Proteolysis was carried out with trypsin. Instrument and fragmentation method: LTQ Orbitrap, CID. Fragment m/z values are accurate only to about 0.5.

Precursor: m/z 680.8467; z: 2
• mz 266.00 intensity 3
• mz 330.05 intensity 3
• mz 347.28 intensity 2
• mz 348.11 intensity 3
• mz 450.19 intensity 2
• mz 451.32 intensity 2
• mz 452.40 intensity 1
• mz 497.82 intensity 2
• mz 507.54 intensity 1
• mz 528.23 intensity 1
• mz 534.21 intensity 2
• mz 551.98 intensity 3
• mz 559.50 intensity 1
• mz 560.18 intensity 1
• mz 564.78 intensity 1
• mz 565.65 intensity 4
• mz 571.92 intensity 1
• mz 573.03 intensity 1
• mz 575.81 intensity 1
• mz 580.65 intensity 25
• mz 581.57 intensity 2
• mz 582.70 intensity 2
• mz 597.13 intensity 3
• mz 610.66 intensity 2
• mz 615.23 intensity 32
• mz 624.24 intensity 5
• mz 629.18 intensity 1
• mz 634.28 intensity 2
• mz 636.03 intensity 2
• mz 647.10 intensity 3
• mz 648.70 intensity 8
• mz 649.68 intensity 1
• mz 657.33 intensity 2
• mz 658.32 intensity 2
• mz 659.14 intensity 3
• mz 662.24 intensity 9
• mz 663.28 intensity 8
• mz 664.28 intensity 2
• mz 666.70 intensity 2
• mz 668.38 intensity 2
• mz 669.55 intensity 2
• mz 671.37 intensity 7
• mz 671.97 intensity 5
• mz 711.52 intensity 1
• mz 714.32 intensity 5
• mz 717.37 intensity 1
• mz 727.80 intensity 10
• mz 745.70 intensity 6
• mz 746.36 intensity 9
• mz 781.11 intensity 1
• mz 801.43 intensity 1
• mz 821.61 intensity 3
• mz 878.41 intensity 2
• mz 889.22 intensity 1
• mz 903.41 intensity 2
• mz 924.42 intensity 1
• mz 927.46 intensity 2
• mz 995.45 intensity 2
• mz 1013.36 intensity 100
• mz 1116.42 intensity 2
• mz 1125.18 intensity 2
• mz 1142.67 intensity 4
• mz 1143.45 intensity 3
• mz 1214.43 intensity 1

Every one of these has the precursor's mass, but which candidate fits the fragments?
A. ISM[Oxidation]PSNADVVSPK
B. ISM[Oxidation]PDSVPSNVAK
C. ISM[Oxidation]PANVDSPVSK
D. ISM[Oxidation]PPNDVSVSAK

B, which is ISM[Oxidation]PDSVPSNVAK.

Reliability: 0.99
Peak annotations: b3-H2O at 330.05 | b3 at 348.11 | y11^2 at 580.65 | y6 at 615.23 | y12^2 at 624.24 | b6 at 647.10 | prec-H2O^2 at 671.97 | y7 at 714.32 | b7 at 746.36 | y10 at 1013.36